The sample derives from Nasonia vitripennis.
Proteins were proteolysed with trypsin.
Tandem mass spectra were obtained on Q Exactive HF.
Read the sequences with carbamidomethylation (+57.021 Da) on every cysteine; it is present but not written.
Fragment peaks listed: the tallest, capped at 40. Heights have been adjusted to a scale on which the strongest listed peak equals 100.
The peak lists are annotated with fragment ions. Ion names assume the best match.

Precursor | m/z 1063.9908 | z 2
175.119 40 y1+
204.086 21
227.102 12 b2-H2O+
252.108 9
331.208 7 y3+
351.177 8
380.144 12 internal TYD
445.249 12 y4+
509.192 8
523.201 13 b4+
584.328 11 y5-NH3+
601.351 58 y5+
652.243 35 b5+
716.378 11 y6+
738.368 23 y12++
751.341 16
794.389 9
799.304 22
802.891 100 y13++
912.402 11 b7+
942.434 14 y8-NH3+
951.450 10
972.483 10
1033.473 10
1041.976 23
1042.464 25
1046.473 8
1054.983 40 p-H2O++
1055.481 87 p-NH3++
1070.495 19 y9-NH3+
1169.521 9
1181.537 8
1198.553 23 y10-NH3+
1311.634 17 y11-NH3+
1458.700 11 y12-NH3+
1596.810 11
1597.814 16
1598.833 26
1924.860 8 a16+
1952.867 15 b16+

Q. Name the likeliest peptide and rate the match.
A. [+42.0106]-TTYDEFIQQNEDRNGVR
Match confidence: near certain, 99%